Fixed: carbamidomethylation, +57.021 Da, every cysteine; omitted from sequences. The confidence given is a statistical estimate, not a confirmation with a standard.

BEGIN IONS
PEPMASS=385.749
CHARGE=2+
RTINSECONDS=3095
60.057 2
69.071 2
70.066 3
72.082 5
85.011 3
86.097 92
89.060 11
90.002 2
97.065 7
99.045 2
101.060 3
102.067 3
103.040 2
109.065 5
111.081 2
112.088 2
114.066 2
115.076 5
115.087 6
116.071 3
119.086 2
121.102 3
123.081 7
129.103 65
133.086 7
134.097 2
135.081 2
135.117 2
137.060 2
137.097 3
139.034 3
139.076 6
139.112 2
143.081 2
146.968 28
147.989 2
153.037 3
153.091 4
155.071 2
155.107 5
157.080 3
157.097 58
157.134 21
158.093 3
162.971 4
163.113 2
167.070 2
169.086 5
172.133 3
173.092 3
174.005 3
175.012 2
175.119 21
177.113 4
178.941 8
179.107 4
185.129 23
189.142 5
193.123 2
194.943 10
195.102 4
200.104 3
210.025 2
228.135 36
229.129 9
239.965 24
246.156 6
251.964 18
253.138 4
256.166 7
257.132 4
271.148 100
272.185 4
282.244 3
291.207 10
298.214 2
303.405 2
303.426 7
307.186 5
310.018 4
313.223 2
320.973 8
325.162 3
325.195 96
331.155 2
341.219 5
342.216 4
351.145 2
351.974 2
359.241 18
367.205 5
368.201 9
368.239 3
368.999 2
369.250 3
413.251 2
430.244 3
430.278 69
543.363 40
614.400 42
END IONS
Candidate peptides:
1) [+43.0058]-LAIALAR (confidence 90%)
Modified residues: carbamylation on the N-terminus
Molecular formula: C34H63N11O9
Monoisotopic mass: 769.4810 Da
Explained intensity: 50%
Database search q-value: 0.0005
Residues the ladder does not order: none
Fragment assignments: Imm-L/I = 86.097; Imm-R-NH3 = 112.088; a1 = 129.103; b1 = 157.097; internal AI-CO = 157.134; y1-NH3 = 158.093; y1 = 175.119; internal AI = 185.129; b2 = 228.135; y2-NH3 = 229.129; y2 = 246.156; internal AIA = 256.166; y5++ = 272.185; internal IAL = 298.214; a3 = 313.223; b3 = 341.219; y3-NH3 = 342.216; y3 = 359.241; internal AIAL = 369.250; y4-NH3 = 413.251; y4 = 430.278; y5 = 543.363; y6 = 614.400

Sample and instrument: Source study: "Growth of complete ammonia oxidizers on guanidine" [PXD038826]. Source organism: Candidatus Nitrospira inopinata. The sample was digested using trypsin. Tandem mass spectra were obtained on Q Exactive HF by means of HCD fragmentation.